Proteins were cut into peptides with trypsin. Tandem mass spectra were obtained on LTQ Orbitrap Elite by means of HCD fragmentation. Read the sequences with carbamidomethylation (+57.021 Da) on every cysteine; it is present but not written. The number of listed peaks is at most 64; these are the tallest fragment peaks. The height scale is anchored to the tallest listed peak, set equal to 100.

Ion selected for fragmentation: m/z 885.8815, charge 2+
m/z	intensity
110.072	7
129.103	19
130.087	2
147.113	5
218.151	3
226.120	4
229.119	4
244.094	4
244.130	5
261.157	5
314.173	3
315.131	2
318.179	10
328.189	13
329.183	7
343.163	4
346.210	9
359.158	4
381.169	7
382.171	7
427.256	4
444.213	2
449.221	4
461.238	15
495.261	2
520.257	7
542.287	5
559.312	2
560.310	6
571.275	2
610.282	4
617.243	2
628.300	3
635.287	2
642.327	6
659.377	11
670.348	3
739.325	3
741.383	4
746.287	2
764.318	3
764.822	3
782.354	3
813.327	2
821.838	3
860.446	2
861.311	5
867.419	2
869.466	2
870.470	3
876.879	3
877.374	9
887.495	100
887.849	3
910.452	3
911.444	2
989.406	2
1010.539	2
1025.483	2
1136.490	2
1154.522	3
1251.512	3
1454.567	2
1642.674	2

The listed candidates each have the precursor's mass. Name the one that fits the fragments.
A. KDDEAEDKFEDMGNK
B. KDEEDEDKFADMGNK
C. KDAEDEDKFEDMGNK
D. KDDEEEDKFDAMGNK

Option: D; peptide: KDDEEEDKFDAMGNK. Matches among the b and y ions: 9 for A, 18 for B, 9 for C and 21 for D.

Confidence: very high, 99%
Assignments:
mz,ion
147.113,y1
261.157,y2
318.179,y3
449.221,y4
520.257,y5
635.287,y6
782.354,y7
910.452,y8
1025.483,y9
1154.522,y10
764.318,y13++
1642.674,y14
821.838,y14++
244.130,b2
359.158,b3
617.243,b5
746.287,b6
861.311,b7
989.406,b8
1136.490,b9
1251.512,b10
129.103,y1-H2O
130.087,y1-NH3
813.327,y14-NH3++
226.120,b2-H2O
876.879,parent-H2O++
877.374,parent-NH3++
764.822,y13++ isotope